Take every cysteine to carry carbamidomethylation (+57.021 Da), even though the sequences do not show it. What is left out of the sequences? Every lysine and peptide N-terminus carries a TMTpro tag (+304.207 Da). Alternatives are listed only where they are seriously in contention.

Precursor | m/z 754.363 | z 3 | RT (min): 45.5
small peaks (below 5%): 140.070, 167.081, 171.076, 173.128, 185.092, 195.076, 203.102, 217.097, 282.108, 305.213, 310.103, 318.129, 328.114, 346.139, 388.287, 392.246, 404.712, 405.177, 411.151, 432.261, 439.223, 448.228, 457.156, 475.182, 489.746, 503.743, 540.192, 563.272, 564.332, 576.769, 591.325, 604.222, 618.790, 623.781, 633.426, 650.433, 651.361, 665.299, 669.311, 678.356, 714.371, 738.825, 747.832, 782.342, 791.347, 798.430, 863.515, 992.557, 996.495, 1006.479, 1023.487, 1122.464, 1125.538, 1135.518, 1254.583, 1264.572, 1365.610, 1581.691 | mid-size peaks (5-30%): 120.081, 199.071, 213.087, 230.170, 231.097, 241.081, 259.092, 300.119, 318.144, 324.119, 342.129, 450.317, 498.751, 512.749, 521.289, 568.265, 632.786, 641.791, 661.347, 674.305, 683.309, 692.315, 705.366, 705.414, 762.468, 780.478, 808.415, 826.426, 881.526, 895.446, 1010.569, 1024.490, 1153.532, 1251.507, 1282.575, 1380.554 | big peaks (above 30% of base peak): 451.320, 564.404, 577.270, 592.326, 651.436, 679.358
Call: SEASFS[+79.9663]EEETESLK, 99%
Modified residues: phosphorylation on S6 | Formula: C81[13C]14H152N17[15N]4O39P | Monoisotopic mass: 2260.0645 Da | Intensity explained: 61% | Bonds covered: 12 of 13 | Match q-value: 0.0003 | Protein's organism: Homo sapiens | Precursor neutral mass: 2260.067 Da | Order not fixed by the main ion series: S6-E7
Annotated peaks:
* 451.32 = y1
* 564.40 = y2
* 651.44 = y3
* 780.48 = y4
* 881.53 = y5
* 1010.57 = y6
* 392.25 = b1
* 521.29 = b2
* 592.33 = b3
* 679.36 = b4
* 826.43 = b5
* 1122.46 = b7
* 1251.51 = b8
* 1380.55 = b9
* 633.43 = y3-H2O
* 762.47 = y4-H2O
* 863.52 = y5-H2O
* 432.26 = y5-H2O++
* 992.56 = y6-H2O
* 661.35 = b4-H2O
* 808.42 = b5-H2O
* 895.45 = b6-H3PO4
* 1024.49 = b7-H3PO4
* 1153.53 = b8-H3PO4
* 1282.58 = b9-H3PO4
* 564.33 = a3
* 651.36 = a4
* 798.43 = a5
* 203.10 = int. ET-CO
* 213.09 = int. ET-H2O
* 231.10 = int. ET
* 241.08 = int. EE-H2O
* 259.09 = int. EE
* 300.12 = int. TES-H2O
* 318.13 = int. TES
* 120.08 = immonium F
* 305.21 = intact tag

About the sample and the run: This one is from Homo sapiens. The peptides come from proteins digested with trypsin. How were the spectra acquired? On Orbitrap Ascend, using HCD.